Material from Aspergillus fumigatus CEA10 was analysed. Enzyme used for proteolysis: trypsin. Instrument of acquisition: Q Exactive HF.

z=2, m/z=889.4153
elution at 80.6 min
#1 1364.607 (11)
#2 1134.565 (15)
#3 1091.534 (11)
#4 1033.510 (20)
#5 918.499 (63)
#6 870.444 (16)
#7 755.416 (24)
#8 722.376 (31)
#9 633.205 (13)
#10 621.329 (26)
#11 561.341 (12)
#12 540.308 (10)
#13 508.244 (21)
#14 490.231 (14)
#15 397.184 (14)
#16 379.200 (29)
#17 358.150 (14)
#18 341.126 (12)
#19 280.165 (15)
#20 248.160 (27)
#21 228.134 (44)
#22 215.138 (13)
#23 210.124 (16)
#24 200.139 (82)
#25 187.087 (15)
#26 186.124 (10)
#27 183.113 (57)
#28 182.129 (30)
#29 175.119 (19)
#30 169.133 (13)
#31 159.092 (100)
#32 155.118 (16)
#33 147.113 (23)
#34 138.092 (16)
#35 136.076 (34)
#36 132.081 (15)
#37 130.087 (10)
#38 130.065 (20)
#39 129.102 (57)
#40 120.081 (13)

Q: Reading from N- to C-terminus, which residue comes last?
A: Lysine, K.

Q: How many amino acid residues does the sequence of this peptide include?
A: The peptide is 15 residues long.

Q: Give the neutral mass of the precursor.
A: Using (m/z − 1.00728) × 2, the mass is 1776.816 Da.

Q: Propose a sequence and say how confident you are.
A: QVWGNC[Carbamidomethyl]DPVTLEMTK
How sure: high, 99%

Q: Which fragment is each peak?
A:
- immonium W, 159.092
- a2+, 200.139
- y8+, 918.499
- y1-H2O+, 129.102
- b2+, 228.134
- y6+, 722.376
- y3+, 379.200
- y2+, 248.160
- y5+, 621.329
- y1+, 147.113
- y4+, 508.244
- y9+, 1033.510
- b2-H2O+, 210.124
- b3-NH3+, 397.184
- y4-H2O+, 490.231
- int(WGN), 358.150
- int(TL), 215.138
- y12+, 1364.607
- y1-NH3+, 130.087

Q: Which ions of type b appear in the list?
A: b2.